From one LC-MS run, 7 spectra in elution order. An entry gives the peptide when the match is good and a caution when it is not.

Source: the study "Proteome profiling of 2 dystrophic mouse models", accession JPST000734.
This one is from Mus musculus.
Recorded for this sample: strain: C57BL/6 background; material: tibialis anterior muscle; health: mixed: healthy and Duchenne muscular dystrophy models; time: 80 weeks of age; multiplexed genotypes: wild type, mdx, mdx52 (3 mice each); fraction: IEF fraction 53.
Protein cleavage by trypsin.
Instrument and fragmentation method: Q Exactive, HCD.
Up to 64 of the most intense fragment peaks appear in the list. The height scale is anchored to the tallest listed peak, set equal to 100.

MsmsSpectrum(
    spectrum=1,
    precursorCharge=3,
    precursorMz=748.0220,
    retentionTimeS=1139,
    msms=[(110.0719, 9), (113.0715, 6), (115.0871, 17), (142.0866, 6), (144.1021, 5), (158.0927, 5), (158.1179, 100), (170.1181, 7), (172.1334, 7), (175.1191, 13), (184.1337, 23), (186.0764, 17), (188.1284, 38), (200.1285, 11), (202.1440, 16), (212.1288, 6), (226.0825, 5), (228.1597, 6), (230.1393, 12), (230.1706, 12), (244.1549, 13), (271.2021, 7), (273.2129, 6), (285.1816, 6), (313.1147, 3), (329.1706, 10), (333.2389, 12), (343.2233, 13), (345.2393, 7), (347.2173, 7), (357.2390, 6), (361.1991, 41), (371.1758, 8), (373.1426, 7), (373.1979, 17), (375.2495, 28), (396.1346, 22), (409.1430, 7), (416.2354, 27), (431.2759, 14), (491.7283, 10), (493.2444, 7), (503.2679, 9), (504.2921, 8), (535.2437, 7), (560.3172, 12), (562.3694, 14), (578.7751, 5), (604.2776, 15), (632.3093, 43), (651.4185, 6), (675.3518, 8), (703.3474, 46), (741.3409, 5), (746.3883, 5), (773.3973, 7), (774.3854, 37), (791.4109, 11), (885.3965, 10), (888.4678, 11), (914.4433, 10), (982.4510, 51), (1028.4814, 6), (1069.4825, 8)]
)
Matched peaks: 982.4510 (y9) | 703.3474 (b5) | 632.3093 (b4) | 361.1991 (y2) | 774.3854 (b6) | 416.2354 (b2) | 175.1191 (y1) | 230.1706 (tag ion) | 491.7283 (y9²⁺) | 885.3965 (y8) | 110.0719 (imm. H) | 503.2679 (b3) | 1069.4825 (y10) | 371.1758 (y6²⁺) | 675.3518 (a5) | 535.2437 (y10²⁺) | 273.2129 (a1) | 1028.4814 (b8-NH3) | 158.0927 (y1-NH3) | 741.3409 (y6) | 746.3883 (a6) | 578.7751 (b9-NH3²⁺)
Rank 1: (tmt)-ADSEAARN(deam)QSPGSHGGEWR
Assignment confidence: medium, 75%
Other candidates: (tmt)-ADSEAARNQ(deam)SPGSHGGEWR, very low, 10%
Protein: Starch-binding domain-containing protein 1 (Stbd1, Q8C7E7)

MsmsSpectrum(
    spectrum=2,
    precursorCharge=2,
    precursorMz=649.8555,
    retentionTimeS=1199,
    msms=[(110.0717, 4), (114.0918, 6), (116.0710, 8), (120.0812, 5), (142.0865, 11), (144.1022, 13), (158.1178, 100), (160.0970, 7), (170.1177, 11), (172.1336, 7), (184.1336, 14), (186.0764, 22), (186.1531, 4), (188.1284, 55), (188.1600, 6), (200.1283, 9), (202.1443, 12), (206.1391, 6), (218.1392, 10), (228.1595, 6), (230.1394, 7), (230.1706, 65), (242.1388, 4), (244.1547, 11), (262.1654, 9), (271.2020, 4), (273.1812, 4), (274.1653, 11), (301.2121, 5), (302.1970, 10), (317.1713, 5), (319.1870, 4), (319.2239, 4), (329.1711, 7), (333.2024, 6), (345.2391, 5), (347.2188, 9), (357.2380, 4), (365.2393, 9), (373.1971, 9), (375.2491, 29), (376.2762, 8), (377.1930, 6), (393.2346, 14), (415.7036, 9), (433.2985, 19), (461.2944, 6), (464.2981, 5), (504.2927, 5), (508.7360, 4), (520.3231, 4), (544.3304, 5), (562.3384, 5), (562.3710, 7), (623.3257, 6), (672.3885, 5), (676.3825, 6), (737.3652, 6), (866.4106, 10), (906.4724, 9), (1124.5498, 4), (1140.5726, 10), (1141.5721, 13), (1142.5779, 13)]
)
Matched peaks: 230.1706 (tag ion) | 433.2985 (y2) | 393.2346 (b1) | 866.4106 (b5) | 365.2393 (a1) | 906.4724 (y6) | 376.2762 (y1) | 676.3825 (y4) | 737.3652 (b4) | 623.3257 (b3) | 562.3384 (y3) | 544.3304 (y3-H2O)
Rank 1: (tmt)-YTENEGK(tmt)
Assignment confidence: medium, 70%

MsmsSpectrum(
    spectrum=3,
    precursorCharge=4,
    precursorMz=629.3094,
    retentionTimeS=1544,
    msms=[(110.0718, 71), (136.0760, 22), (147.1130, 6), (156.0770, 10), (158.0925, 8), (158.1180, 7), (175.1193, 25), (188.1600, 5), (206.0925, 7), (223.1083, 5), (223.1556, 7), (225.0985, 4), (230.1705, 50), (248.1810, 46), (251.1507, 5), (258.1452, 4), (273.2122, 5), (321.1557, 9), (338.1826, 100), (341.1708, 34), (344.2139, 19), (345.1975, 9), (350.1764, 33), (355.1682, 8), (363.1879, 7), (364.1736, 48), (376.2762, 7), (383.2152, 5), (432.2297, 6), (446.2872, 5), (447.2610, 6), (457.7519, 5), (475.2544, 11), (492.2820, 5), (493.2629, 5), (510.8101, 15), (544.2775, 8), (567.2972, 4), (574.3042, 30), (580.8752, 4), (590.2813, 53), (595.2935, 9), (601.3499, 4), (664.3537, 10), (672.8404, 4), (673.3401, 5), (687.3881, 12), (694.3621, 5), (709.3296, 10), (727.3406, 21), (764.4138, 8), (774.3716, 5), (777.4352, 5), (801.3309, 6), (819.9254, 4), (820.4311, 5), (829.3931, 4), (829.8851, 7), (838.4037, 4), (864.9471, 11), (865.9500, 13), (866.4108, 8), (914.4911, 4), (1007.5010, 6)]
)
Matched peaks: 338.1826 (y2) | 110.0718 (imm. H) | 590.2813 (b3) | 230.1705 (tag ion) | 364.1736 (b4²⁺) | 175.1193 (y1) | 136.0760 (imm. Y) | 727.3406 (b4) | 344.2139 (b1) | 475.2544 (b2) | 709.3296 (b4-H2O) | 321.1557 (y2-NH3) | 355.1682 (b4-H2O²⁺) | 158.0925 (y1-NH3) | 764.4138 (int(NEYK(tmt))) | 223.1556 (int(HI-CO)) | 447.2610 (a2) | 673.3401 (y8²⁺ M+1) | 251.1507 (int(HI)) | 672.8404 (y8²⁺) | 601.3499 (int(K(tmt)QD)) | 829.3931 (y11-NH3²⁺)
Rank 1: (tmt)-NMN(deam)HIQSDNEYK(tmt)QDYR
Assignment confidence: fairly high, 90%
PTMs: a TMT 6/10/11-plex tag on the N-terminus, deamidation on N3 and a TMT 6/10/11-plex tag on K12 | Molecular formula: C101[13C]8H166N28[15N]2O36S | Mass error: +2.9 ppm | Bonds covered: 7 of 15 | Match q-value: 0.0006 | Protein: Nebulin (Neb, A0A571BF58) | Order not fixed by the main ion series: I5-D8, N9-D14

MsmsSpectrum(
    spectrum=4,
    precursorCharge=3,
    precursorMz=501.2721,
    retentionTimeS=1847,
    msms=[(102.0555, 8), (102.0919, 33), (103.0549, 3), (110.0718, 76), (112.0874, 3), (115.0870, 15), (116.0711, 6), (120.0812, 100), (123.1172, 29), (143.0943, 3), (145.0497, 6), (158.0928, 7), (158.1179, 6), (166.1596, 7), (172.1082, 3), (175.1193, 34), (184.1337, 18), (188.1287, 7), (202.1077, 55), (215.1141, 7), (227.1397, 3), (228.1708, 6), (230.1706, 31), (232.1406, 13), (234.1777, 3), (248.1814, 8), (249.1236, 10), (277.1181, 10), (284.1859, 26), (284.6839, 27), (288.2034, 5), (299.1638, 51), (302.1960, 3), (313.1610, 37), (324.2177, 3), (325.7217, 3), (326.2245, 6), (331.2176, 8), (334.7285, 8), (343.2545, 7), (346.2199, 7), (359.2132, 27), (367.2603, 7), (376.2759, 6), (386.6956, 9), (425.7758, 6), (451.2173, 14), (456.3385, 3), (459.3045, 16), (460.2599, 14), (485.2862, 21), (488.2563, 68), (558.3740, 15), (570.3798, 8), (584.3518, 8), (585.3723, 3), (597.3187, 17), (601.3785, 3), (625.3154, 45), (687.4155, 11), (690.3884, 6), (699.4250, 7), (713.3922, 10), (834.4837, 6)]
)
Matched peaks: 120.0812 (imm. F) | 110.0718 (imm. H) | 488.2563 (b2) | 625.3154 (b3) | 313.1610 (b3²⁺) | 175.1193 (y1) | 230.1706 (tag ion) | 359.2132 (b1) | 597.3187 (a3) | 460.2599 (a2) | 451.2173 (b5²⁺) | 232.1406 (y2) | 249.1236 (int(FE-CO)) | 277.1181 (int(FE)) | 386.6956 (b4²⁺) | 102.0555 (imm. E) | 331.2176 (a1) | 215.1141 (y2-NH3) | 158.0928 (y1-NH3) | 112.0874 (imm. R-NH3)
Rank 1: (tmt)-EEHFEVLRGR isolated at M+1
Assignment confidence: fairly high, 90%
PTMs: a TMT 6/10/11-plex tag on the N-terminus | Molecular formula: C63[13C]4H106N19[15N]O19 | Bonds covered: 7 of 9 | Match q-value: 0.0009 | Protein: Titin (Ttn, A2ASS6) | Order not fixed by the main ion series: V6-R8

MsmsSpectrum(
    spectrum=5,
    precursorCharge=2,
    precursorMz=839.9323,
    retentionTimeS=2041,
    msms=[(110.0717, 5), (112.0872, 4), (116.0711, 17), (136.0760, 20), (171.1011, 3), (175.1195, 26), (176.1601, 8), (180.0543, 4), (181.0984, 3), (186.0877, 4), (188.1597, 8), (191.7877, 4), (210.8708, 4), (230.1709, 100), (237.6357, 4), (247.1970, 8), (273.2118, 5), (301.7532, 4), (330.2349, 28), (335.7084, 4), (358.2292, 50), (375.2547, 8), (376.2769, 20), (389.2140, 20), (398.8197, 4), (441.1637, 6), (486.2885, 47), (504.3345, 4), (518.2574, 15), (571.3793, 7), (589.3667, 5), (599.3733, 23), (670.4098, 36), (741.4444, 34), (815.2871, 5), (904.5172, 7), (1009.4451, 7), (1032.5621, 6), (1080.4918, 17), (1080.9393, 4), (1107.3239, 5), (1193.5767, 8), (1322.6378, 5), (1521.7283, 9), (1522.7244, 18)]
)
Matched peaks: 230.1709 (tag ion) | 358.2292 (b1) | 486.2885 (b2) | 670.4098 (b4) | 741.4444 (b5) | 330.2349 (a1) | 175.1195 (y1) | 599.3733 (b3) | 136.0760 (imm. Y) | 389.2140 (y3) | 1080.4918 (y9) | 518.2574 (y4) | 1193.5767 (y10) | 571.3793 (a3) | 904.5172 (b6) | 1032.5621 (b7) | 112.0872 (imm. R-NH3)
Rank 1: (tmt)-QQLAAYQEEAE(me)R
Assignment confidence: fairly high, 85%
PTMs: a TMT 6/10/11-plex tag on the N-terminus and methylation on E11 | Molecular formula: C69[13C]4H116N19[15N]O25 | Mass error: -1.5 ppm | Bonds covered: 10 of 11 | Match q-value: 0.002 | Protein: Homer protein homolog 1 (Homer1, Q9Z2Y3) | Order not fixed by the main ion series: A10-E11

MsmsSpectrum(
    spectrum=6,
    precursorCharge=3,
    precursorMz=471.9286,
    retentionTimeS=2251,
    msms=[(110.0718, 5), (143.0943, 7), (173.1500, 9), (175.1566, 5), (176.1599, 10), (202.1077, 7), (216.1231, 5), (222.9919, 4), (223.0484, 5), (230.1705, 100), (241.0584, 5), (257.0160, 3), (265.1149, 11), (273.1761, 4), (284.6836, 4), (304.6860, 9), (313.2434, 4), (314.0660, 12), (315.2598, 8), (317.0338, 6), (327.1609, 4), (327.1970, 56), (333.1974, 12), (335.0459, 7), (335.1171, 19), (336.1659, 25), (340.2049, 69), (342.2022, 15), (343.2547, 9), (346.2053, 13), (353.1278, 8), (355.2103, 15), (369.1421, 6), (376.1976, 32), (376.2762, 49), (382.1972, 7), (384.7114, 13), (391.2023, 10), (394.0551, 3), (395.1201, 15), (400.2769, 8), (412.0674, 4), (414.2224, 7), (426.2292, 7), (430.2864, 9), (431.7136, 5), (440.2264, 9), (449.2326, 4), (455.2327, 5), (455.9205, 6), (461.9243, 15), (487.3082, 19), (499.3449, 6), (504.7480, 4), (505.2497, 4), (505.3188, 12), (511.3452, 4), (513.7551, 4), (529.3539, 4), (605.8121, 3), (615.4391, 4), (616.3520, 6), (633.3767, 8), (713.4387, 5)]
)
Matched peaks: 230.1705 (tag ion) | 376.2762 (y1) | 487.3082 (y2-H2O) | 505.3188 (y2) | 430.2864 (b2) | 343.2547 (b1) | 633.3767 (y3) | 315.2598 (a1) | 616.3520 (y3-NH3) | 529.3539 (b3) | 511.3452 (b3-H2O)
Rank 1: (tmt)-LSVVDQEK(tmt) and a calcium ion in place of two protons (+37.947 Da), position not fixed by the fragments
Assignment confidence: fairly high, 90%
Protein: Beta-enolase (Eno3, P21550)

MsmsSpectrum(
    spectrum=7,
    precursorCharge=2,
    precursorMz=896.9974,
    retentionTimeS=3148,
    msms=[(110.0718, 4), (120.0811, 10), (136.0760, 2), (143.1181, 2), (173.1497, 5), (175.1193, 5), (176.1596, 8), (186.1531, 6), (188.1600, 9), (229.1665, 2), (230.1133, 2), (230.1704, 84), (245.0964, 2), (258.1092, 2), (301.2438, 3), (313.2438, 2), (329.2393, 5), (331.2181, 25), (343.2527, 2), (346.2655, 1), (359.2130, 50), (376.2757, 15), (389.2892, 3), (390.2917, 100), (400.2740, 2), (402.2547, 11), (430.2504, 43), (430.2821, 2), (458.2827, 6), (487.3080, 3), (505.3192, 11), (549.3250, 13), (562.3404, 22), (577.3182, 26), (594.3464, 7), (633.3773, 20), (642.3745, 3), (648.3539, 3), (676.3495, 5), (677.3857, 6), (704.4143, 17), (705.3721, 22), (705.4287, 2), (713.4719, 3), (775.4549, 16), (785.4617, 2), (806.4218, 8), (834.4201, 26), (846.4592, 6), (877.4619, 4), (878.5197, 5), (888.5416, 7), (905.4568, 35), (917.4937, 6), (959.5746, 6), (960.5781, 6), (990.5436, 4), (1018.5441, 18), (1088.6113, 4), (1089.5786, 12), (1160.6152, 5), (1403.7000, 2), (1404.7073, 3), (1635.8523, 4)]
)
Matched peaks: none
Rank 1: unknown